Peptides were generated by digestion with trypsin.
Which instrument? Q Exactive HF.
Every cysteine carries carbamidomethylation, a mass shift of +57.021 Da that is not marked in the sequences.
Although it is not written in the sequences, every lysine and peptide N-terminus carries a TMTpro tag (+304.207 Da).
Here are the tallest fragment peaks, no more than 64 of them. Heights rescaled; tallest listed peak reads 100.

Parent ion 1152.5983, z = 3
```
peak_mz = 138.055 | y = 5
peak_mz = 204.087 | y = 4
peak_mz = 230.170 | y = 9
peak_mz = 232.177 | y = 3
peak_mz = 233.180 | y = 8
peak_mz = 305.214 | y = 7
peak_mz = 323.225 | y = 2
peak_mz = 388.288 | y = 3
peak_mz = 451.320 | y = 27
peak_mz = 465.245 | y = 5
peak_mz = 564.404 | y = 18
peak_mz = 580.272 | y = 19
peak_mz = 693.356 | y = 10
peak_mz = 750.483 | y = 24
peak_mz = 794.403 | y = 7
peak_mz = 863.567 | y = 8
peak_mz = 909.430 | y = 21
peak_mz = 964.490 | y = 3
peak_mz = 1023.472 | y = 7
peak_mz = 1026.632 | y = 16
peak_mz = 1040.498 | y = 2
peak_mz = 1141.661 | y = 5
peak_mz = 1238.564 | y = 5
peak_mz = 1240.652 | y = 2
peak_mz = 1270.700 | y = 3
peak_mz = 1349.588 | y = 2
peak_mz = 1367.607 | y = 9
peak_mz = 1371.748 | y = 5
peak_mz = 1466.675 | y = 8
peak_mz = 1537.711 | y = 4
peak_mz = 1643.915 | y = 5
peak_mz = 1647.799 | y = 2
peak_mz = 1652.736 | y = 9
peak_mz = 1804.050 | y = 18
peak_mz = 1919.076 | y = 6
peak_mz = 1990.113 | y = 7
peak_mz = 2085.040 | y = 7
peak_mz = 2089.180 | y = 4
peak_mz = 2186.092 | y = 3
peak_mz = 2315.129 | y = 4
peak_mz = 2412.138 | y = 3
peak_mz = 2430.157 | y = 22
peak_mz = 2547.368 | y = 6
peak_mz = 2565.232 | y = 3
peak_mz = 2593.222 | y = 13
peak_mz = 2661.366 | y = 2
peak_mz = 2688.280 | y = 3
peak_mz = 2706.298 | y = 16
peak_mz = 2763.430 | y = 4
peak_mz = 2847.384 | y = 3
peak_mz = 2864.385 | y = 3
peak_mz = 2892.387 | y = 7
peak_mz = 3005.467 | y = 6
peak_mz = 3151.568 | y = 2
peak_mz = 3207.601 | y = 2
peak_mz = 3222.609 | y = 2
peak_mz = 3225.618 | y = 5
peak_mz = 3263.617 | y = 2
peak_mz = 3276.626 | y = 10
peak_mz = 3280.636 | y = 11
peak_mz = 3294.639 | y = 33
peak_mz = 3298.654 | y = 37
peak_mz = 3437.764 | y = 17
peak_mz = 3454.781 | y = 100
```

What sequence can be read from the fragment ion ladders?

The precursor ion (m/z 1152.5983, charge 3+) has a neutral mass of 3454.773 Da.

y series from the C-terminal end, starting value H2O + H+ (19.018):
y1 451.320: +432.302 = K(+304.21)
y2 564.404: +113.084 = L/I
y3 750.483: +186.079 = W
y4 863.567: +113.084 = L/I
y5 1026.632: +163.065 = Y
y6 1141.661: +115.029 = D
y7 1270.700: +129.039 = E
y8 1371.748: +101.048 = T
y9 1804.050: +432.302 = K(+304.21)
y10 1919.076: +115.026 = D
y11 1990.113: +71.037 = A
y12 2089.180: +99.067 = V
y? 2547.368: +458.188 = a gap that this step does not resolve
y? 2763.430: +216.062 = maybe D + T, or E + S; order not shown
Whole peptide (MH+) minus the last y ion: 692.35 = a gap that this step does not resolve

b ladder from the N-terminus, baseline proton = 1.007:
b1 465.245: +464.238 = C(+57.02) with the terminal +304.21
b2 580.272: +115.027 = D
b3 693.356: +113.084 = L/I
b4 794.403: +101.047 = T
b5 909.430: +115.027 = D
b6 1023.472: +114.042 = N
b8 1238.564: +215.092 = maybe N + T, or Q + S; order not shown
b9 1367.607: +129.043 = E
b10 1466.675: +99.068 = V
b11 1537.711: +71.036 = A
b12 1652.736: +115.025 = D
b13 2085.040: +432.304 = K(+304.21)
b14 2186.092: +101.052 = T
b15 2315.129: +129.037 = E
b16 2430.157: +115.028 = D
b17 2593.222: +163.065 = Y
b18 2706.298: +113.076 = L/I
b19 2892.387: +186.089 = W
b20 3005.467: +113.080 = L/I
Gap from the last b ion to MH+ - H2O: 432.30 = K(+304.21)

So far the sequence reads CDLTDN<gap 215.092>EVADKTEDYLWLK, with masses in place of the unread parts. Any L could be I.

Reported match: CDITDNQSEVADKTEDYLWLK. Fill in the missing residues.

215.092: QS, 215.091 by calculation
The peptide's calculated mass is 3454.775 Da.

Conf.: very strong, 99%
Explained peaks:
intact tag 305.214
y1 451.320
b1 465.245
y2 564.404
b2 580.272
b3 693.356
y3 750.483
b4 794.403
y4 863.567
b5 909.430
b6 1023.472
y5 1026.632
y6 1141.661
b8 1238.564
y7 1270.700
b9-H2O 1349.588
b9 1367.607
y8 1371.748
b10 1466.675
b11 1537.711
b12 1652.736
y9 1804.050
y10 1919.076
y11 1990.113
b13 2085.040
y12 2089.180
b14 2186.092
b15 2315.129
b16-H2O 2412.138
b16 2430.157
y16 2547.368
a17 2565.232
b17 2593.222
b18-H2O 2688.280
b18 2706.298
y18 2763.430
a19 2864.385
b19 2892.387
b20 3005.467